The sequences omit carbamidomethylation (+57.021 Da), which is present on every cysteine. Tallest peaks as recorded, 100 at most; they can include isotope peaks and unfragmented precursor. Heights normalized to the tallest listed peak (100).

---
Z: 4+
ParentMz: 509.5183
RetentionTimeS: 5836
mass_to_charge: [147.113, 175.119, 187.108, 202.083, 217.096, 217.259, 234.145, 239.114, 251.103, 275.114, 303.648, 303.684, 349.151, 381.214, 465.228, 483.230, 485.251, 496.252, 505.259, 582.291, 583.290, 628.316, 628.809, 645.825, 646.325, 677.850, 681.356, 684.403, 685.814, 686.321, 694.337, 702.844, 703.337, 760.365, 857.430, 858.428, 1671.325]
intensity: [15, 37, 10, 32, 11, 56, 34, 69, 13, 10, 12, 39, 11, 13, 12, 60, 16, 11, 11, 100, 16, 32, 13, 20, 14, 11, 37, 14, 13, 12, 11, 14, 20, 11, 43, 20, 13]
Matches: {"HKDEFKELLDVVSNFSK": "probable, 90%"}
Mods: none; Molecular formula: C92H143N23O29; Monoisotopic mass: 2034.0422 Da; Error: +0.9 ppm; Explained intensity: 33%; Cleavages seen: 6 of 16; Organism: Streptococcus mutans; Observed mass: 2034.044 Da; Order not fixed by the main ion series: H1-D10, S13-N14
Peak identities:
147.113  y1
234.145  y2
381.214  y3
582.291  y5
681.356  y6
628.316  b10^2
677.850  b11^2
496.252  y9-NH3^2
505.259  p-NH3^4
349.151  int. SNF
583.290  y5 iso1

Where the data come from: Sample organism: Streptococcus mutans serotype C. Sample conditions: material: cytoplasmic membrane; medium: Terleckyj defined medium; genotype: wild type. Digestion: trypsin. Mass spectrometer: Q Exactive HF.